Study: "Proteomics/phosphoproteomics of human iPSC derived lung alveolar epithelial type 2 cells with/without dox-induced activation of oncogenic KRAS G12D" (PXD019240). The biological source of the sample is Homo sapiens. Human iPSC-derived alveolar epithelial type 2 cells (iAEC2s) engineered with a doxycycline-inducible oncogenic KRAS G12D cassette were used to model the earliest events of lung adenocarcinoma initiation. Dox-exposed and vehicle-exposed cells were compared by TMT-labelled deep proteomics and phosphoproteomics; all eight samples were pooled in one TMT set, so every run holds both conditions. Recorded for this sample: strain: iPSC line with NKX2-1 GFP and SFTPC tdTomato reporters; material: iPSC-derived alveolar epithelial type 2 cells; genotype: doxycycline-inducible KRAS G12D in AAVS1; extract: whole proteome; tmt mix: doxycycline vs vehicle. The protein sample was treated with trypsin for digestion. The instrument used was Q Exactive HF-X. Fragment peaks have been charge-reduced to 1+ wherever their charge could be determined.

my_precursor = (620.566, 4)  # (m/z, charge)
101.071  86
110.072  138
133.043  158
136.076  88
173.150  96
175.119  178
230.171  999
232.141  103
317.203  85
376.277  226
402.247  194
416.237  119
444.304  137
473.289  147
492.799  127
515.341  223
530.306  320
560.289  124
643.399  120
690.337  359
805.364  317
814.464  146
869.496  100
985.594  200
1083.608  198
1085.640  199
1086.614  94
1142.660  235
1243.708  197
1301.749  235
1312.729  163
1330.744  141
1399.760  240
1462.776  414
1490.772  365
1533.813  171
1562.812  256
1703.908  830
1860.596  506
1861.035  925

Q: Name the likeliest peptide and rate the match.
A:
1. [TMT6plex]-EGPNK[TMT6plex]TGTSC[Carbamidomethyl]ALDC[Carbamidomethyl]GAGIGR | 99%

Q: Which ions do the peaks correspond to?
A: 230.171 = tag ion; 1462.776 = a10+; 1490.772 = b10+; 690.337 = y7+; 530.306 = y6+; 805.364 = y8+; 1142.660 = b7+; 1085.640 = b6+; 1243.708 = b8+; 402.247 = y4+; 175.119 = y1+; 1312.729 = b9-H2O+; 133.043 = imm. C(cam); 473.289 = y5+; 1330.744 = b9+; 492.799 = b5++; 416.237 = b2+; 232.141 = y2+

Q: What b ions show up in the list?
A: b2, b5, b6, b7, b8, b9 and b10.